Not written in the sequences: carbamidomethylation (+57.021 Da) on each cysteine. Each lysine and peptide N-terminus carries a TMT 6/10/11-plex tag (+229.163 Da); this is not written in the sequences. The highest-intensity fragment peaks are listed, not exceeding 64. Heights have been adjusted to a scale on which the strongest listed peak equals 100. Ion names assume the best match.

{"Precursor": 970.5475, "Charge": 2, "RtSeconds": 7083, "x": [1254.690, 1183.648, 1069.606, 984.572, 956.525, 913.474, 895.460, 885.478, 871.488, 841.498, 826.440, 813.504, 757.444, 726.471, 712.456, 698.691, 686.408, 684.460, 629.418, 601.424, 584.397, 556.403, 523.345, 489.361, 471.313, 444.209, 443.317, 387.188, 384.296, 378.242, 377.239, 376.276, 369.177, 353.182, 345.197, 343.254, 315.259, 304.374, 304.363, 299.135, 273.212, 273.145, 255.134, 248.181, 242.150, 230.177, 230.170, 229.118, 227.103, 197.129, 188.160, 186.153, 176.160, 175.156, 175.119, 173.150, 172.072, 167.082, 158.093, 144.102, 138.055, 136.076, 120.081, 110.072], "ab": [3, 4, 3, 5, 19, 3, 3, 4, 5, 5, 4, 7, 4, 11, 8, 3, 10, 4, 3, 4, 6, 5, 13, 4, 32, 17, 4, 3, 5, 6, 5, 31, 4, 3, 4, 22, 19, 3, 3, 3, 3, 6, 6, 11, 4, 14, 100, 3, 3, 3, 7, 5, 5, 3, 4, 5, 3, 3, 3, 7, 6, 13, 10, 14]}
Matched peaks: [(376.276, "y_1 +K"), (523.345, "y_2 +F"), (686.408, "y_3 +Y"), (757.444, "y_4 +A"), (871.488, "y_5 +N"), (984.572, "y_6 +I"), (343.254, "b_1 +I"), (471.313, "b_2 +Q"), (584.397, "b_3 +L"), (712.456, "b_4 +Q"), (841.498, "b_5 +E"), (956.525, "b_6 +D"), (1069.606, "b_7 +I"), (1183.648, "b_8 +N"), (1254.690, "b_9 +A"), (315.259, "a_1"), (443.317, "a_2"), (556.403, "a_3"), (684.460, "a_4"), (813.504, "a_5"), (229.118, "int. DI"), (242.150, "int. QL"), (120.081, "imm(F)"), (136.076, "imm(Y)"), (230.170, "cleaved tag")]
Assignment: IQLQEDINAYFK, high
Elemental formula: C84[13C]8H144N18[15N]2O25 | Mass error: -0.8 ppm | Matched intensity: 63% | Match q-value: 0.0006 | From protein: Utrophin (UTRN, P46939) | Taxon: Homo sapiens | Neutral mass: 1939.080 Da | Stretches of unproven order: none

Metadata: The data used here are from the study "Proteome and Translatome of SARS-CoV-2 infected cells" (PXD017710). Taxon: Homo sapiens. Enzyme used for proteolysis: trypsin. Spectra from Q Exactive HF, fragmentation method HCD.